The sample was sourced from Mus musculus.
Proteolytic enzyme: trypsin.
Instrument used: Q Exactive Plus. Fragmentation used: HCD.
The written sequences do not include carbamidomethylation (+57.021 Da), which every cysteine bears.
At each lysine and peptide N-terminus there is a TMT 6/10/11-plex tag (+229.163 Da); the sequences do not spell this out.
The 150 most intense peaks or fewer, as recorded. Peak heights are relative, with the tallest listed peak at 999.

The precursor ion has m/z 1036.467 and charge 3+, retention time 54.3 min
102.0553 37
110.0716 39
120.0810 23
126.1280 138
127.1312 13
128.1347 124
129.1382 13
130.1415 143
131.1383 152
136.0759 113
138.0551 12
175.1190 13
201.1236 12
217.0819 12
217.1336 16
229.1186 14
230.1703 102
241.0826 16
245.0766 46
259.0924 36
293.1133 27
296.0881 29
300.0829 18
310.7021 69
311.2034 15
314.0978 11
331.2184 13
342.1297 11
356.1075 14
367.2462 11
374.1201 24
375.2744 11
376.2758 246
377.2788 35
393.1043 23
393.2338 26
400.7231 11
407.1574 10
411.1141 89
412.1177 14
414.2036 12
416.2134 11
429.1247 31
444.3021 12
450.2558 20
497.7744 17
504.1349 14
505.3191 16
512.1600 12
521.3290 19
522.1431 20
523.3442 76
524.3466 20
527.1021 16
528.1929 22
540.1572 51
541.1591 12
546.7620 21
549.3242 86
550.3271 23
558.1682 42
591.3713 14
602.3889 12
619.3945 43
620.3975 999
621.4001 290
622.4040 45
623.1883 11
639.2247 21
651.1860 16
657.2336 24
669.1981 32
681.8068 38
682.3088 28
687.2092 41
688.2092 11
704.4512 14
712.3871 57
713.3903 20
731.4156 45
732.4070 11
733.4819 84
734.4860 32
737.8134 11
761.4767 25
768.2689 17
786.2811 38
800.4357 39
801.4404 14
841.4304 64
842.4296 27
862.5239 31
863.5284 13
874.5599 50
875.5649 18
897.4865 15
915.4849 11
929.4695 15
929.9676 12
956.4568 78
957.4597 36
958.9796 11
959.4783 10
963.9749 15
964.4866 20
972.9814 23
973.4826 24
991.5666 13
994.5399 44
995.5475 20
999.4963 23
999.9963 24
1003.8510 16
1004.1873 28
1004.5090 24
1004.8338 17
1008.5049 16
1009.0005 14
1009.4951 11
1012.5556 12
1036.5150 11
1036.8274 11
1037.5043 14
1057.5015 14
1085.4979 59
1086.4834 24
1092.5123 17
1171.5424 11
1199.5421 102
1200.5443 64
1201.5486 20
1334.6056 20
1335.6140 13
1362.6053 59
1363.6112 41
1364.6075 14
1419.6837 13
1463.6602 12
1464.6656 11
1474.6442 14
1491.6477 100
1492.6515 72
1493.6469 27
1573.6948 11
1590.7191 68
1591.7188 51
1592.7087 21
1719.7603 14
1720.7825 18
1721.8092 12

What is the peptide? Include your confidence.
YGVYEDENYEVES[+79.9663]DDEEIPFK
Confidence: 99%

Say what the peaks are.
376.2758 is y1, 523.3442 is y2, 620.3975 is y3, 310.7021 is y3^2, 733.4819 is y4, 367.2462 is y4^2, 862.5239 is y5, 991.5666 is y6, 393.2338 is b1, 450.2558 is b2, 549.3242 is b3, 712.3871 is b4, 841.4304 is b5, 956.4568 is b6, 1085.4979 is b7, 1199.5421 is b8, 1362.6053 is b9, 1491.6477 is b10, 1590.7191 is b11, 1719.7603 is b12, 602.3889 is y3-H2O, 1419.6837 is y10-H3PO4, 1573.6948 is b11-NH3, 521.3290 is a3, 1057.5015 is a7, 1171.5424 is a8, 1334.6056 is a9, 1463.6602 is a10, 201.1236 is internal EV-CO, 217.0819 is internal ED-CO, 229.1186 is internal EV, 241.0826 is internal EE-H2O, 245.0766 is internal ED, 259.0924 is internal EE, 293.1133 is internal YE, 356.1075 is internal EDE-H2O, 374.1201 is internal EDE, 407.1574 is internal ENY, 527.1021 is internal ES[+79.9663]DD, 102.0553 is immonium E, 120.0810 is immonium F, 136.0759 is immonium Y, 230.1703 is cleaved tag, 126.1280 is reporter ion, 127.1312 is reporter ion, 128.1347 is reporter ion, 129.1382 is reporter ion, 130.1415 is reporter ion, 131.1383 is reporter ion, 311.2034 is y3^2 13C, 377.2788 is y1 13C, 524.3466 is y2 13C, 550.3271 is b3 13C, 621.4001 is y3 13C, 622.4040 is y3 13C2, 713.3903 is b4 13C, 734.4860 is y4 13C, 842.4296 is b5 13C, 863.5284 is y5 13C, 957.4597 is b6 13C, 1200.5443 is b8 13C, 1201.5486 is b8 13C2, 1335.6140 is a9 13C, 1363.6112 is b9 13C, 1364.6075 is b9 13C2, 1464.6656 is a10 13C, 1492.6515 is b10 13C, 1493.6469 is b10 13C2, 1591.7188 is b11 13C, 1592.7087 is b11 13C2

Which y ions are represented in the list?
y1, y2, y3, y4, y5 and y6.

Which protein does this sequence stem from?
RING finger protein 113A (Rnf113a2, Q9D7A3), residues 241 to 261.

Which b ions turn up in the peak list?
b1, b2, b3, b4, b5, b6, b7, b8, b9, b10, b11 and b12.